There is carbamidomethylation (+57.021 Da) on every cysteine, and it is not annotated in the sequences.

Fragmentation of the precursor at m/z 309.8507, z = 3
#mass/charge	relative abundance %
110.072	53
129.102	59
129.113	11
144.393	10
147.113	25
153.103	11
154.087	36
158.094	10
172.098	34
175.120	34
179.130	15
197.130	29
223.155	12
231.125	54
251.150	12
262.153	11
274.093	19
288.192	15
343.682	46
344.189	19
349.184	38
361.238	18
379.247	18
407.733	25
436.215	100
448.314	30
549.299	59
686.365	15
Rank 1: LKHISSSR
How sure: 99%
Modified residues: none | Precursor mass error: +0.5 ppm | Matched intensity: 56% | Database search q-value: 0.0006 | Observed mass: 926.530 Da | Residues the ladder does not order: none
Fragment matches: [(110.072, "H immonium"), (129.113, "R immonium"), (158.094, "y1-NH3"), (175.120, "y1"), (223.155, "internal HI-CO"), (251.150, "internal HI"), (262.153, "y2"), (343.682, "y6++"), (349.184, "y3"), (361.238, "b3-H2O"), (379.247, "b3"), (407.733, "y7++"), (436.215, "y4"), (549.299, "y5"), (686.365, "y6")]

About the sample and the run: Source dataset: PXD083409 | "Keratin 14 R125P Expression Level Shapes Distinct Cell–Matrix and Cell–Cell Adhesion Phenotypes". Sample: Homo sapiens. The sample: material: integrin adhesion complexes from keratinocytes; time: 72 h culture; extract: DTBP-crosslinked integrin adhesion complex isolation, in-gel trypsin digestion. Proteins were proteolysed with trypsin. Analysis was carried out on Q Exactive HF.